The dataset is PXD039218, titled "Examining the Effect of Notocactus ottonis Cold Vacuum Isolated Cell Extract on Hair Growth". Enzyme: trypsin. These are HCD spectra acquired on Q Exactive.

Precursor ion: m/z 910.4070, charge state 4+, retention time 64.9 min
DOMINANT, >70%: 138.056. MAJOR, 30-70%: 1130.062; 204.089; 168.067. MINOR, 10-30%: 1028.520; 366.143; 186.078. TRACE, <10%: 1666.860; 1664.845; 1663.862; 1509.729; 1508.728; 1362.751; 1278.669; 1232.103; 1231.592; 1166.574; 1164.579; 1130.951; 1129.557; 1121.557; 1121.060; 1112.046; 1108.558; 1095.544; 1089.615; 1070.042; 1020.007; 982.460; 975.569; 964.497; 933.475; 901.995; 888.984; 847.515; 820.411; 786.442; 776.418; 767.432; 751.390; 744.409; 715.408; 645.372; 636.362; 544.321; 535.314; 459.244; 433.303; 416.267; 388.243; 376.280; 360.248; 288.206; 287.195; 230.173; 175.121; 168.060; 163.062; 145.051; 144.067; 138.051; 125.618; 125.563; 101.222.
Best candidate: (tmt)-GTFTDC(cam)ALANMTQQIR plus an N-glycan near 1582 Da; its composition is open, taking the precursor as the M+1 isotope peak (0.90)
Precursor neutral mass: 3637.599 Da
What each peak is:
oxonium HexNAc fragment	138.06
oxonium HexNAc	204.09
Y1²⁺	1130.06
oxonium HexNAc-2H2O	168.07
oxonium HexNAc-H2O	186.08
oxonium HexHexNAc	366.14
Y0²⁺	1028.52
oxonium HexNAc fragment	144.07
b5	751.39
tag ion	230.17
y1	175.12
b7	982.46
y5	645.37
b8	1095.54
Y2²⁺ isotope	1232.10
b9	1166.57
b3	535.31
b1	287.20
b2	388.24
a2	360.25
y2	288.21
b4	636.36
Y2²⁺	1231.59
y3	416.27
y6	776.42
y4	544.32